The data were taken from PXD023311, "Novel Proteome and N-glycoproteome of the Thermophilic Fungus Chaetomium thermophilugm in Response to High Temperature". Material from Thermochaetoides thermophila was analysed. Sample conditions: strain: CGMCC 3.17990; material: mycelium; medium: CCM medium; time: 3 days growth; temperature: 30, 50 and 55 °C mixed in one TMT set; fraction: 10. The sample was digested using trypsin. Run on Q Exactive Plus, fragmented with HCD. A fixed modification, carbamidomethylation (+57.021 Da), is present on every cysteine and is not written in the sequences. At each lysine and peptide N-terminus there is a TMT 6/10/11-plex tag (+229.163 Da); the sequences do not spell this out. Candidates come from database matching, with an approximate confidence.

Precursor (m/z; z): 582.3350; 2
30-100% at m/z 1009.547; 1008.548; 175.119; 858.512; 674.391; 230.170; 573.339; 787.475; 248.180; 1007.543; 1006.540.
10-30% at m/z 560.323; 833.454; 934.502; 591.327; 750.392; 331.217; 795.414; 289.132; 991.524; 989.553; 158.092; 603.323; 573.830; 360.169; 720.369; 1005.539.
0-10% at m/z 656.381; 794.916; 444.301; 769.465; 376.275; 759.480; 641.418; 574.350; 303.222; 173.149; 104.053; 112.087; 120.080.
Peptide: TLETIAMR, very high, 99%
Modifications: only the fixed ones
Elemental formula: C47[13C]4H91N12[15N]O15S
Error: -2.4 ppm
Intensity explained: 51%
Order not fixed by the main ion series: none
Assignments:
175.119 y1
591.327 y5
720.369 y6
833.454 y7
331.217 b1
444.301 b2
573.339 b3
674.391 b4
787.475 b5
858.512 b6
989.553 b7
158.092 y1-NH3
289.132 y2-NH3
360.169 y3-NH3
656.381 b4-H2O
769.465 b5-H2O
303.222 a1
759.480 a5
104.053 immonium M
112.087 immonium R-NH3
230.170 intact tag